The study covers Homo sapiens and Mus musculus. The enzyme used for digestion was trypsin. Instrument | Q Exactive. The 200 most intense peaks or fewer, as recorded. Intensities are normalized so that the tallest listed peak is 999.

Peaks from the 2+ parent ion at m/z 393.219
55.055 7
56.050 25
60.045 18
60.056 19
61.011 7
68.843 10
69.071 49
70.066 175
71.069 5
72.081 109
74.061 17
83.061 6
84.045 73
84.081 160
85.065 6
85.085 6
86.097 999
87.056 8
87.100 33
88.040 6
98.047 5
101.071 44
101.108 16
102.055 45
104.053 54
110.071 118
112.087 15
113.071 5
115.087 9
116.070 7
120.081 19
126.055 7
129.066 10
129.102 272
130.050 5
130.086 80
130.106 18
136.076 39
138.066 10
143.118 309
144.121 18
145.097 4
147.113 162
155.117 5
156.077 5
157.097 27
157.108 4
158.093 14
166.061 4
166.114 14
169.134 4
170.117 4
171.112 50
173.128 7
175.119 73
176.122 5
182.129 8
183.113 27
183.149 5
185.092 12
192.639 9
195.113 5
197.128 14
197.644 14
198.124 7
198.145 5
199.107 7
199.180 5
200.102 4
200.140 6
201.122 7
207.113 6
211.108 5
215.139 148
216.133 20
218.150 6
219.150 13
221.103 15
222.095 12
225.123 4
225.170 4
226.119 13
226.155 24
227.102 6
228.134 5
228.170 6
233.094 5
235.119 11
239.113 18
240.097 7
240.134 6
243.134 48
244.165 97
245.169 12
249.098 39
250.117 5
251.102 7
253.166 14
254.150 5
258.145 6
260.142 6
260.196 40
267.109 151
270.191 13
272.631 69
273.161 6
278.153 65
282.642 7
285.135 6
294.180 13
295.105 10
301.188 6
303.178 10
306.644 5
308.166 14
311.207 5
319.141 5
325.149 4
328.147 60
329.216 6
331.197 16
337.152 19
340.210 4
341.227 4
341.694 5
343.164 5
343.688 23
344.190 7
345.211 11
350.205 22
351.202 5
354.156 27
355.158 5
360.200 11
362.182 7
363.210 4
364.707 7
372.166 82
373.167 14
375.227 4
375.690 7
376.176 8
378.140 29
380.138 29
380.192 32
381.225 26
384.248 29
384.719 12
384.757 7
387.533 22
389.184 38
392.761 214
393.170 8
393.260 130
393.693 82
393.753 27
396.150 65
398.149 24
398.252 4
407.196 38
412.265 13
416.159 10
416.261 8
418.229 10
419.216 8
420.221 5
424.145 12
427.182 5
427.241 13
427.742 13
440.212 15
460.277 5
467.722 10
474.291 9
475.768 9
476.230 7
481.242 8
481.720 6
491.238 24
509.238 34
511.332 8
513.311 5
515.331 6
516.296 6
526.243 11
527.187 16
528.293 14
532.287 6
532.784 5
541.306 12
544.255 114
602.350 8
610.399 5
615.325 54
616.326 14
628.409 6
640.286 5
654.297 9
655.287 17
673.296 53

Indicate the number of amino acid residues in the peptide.
7 residues long.

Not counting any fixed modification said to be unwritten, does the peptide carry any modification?
Nope.

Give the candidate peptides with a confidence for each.
GLSFHPK (probable)

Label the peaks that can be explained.
y1 +K at 147.113, y2 +P at 244.165, y3 +H at 381.225, y4 +F at 528.293, y5 +S at 615.325, y5(2+) at 308.166, y6(2+) +L at 364.707, b2 +GL at 171.112, b3 +S at 258.145, y1-18 at 129.102, y1-17 at 130.086, y2-18 at 226.155, b3-18 at 240.134, a2 at 143.118, int(LS-28) at 173.128, int(LS-18) at 183.113, int(LS) at 201.122, int(HP) at 235.119, int(FH) at 285.135, int(SFH-18) at 354.156, int(SFH) at 372.166, immonium S at 60.045, immonium P at 70.066, immonium K-17 at 84.081, immonium L/I at 86.097, immonium K at 101.108, immonium H at 110.071, immonium F at 120.081, immonium P 13C at 71.069, immonium K-17 13C at 85.085, immonium L/I 13C at 87.100, y1-18 13C at 130.106, a2 13C at 144.121, y2 13C at 245.169, int(SFH-18) 13C at 355.158, int(SFH) 13C at 373.167, y5 13C at 616.326

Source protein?
Coatomer subunit alpha (COPA, P53621, Homo sapiens), residues 14 to 20 (shared; other genes: 1).

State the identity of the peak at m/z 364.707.
m/z 364.707 is labelled y6(2+), which refers to the last 6 residues (LSFHPK), charge 2+.